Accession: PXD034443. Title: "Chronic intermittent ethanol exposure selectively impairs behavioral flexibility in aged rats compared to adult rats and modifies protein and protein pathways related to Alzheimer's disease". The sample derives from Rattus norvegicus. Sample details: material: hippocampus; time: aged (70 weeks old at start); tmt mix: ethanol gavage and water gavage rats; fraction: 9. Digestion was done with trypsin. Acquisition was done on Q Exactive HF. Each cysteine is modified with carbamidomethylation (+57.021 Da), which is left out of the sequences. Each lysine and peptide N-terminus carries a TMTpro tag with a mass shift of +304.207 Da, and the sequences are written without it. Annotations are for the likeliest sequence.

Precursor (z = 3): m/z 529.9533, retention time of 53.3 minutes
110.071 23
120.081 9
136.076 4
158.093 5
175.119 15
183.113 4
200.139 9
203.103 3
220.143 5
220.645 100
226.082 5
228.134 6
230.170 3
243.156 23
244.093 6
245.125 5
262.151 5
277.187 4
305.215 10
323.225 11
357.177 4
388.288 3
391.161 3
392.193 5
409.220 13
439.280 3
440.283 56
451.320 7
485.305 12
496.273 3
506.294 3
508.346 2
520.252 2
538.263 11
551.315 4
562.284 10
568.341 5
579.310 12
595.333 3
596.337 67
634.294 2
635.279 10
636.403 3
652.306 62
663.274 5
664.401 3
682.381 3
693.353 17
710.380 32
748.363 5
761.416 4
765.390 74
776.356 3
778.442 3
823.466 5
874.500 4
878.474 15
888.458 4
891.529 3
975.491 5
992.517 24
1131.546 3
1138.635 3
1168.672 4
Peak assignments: 175.12 (y1+ +R); 262.15 (y2+ +S); 409.22 (y3+ +F); 538.26 (y4+ +E); 652.31 (y5+ +N); 765.39 (y6+ +L); 878.47 (y7+ +L); 992.52 (y8+ +N); 596.34 (b2+ +YQ); 710.38 (b3+ +N); 823.47 (b4+ +L); 158.09 (y1-NH3+); 245.13 (y2-NH3+); 392.19 (y3-NH3+); 520.25 (y4-H2O+); 634.29 (y5-H2O+); 635.28 (y5-NH3+); 748.36 (y6-NH3+); 975.49 (y8-NH3+); 579.31 (b2-NH3+); 693.35 (b3-NH3+); 440.28 (a1+); 568.34 (a2+); 682.38 (a3+); 200.14 (internal NL-CO); 226.08 (internal NE-H2O); 228.13 (internal NL); 244.09 (internal NE); 357.18 (internal LNE); 391.16 (internal NEF); 120.08 (F immonium); 136.08 (Y immonium); 305.22 (whole tag)
Putative peptide: YQNLLNEFSR
Conf.: almost certain
Modified residues: only the fixed ones
Elemental formula: C65[13C]7H111N17[15N]2O21
Intensity explained: 66%
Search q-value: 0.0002
Source protein: Unconventional myosin-Va (Myo5a, Q9QYF3)